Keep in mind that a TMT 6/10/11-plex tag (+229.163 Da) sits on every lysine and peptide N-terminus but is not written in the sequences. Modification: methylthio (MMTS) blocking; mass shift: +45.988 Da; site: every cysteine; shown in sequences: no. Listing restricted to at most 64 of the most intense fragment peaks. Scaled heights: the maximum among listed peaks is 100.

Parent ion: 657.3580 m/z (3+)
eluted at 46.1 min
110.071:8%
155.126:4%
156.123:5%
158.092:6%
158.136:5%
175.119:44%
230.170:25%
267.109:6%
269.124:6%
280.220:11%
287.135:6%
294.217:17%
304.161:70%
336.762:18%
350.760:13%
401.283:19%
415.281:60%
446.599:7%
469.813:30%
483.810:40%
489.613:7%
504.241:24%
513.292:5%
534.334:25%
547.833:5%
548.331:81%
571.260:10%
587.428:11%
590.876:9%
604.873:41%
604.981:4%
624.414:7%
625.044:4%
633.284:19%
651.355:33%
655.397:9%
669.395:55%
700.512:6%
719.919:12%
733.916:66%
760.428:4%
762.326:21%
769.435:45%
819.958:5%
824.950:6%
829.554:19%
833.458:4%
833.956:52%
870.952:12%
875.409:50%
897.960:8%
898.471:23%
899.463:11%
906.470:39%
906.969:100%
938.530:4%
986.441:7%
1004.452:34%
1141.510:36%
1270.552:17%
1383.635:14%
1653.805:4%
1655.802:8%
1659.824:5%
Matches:
#1 KIQ[Deamidated]HELEEAEER [50%]
#2 KLQ[Deamidated]HELEEAEER [50%]
The sequence fits with Ile and with Leu.
Peak assignments for the leading candidate:
110.071 imm(H)
158.092 y1-NH3
175.119 y1
230.170 whole tag
267.109 internal Q[Deamidated]H
287.135 y2-NH3
294.217 b1(2+)
304.161 y2
350.760 b2(2+)
415.281 b3(2+)
483.810 b4(2+)
504.241 y4
548.331 b5(2+)
571.260 y9(2+)
587.428 b1
604.873 b6(2+)
633.284 y5
651.355 prec-H2O(3+)
669.395 b7(2+)
700.512 b2
733.916 b8(2+)
760.428 b9-H2O(2+)
762.326 y6
769.435 b9(2+)
824.950 b10-H2O(2+)
829.554 b3
833.956 b10(2+)
875.409 y7
898.471 b11(2+)
986.441 y8-H2O
1004.452 y8
1141.510 y9
1270.552 y10
1383.635 y11

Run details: Organism: Mus musculus. Conditions of this sample: strain: C57BL/6J; material: quadriceps muscle; extract: TiO2 phosphopeptide enrichment (acetyl-lysine flow-through); sex: female; mixed groups: young, aged, aged + Corylin, pooled reference. Peptides were produced with trypsin as the protease. Data acquired on Orbitrap Fusion Lumos.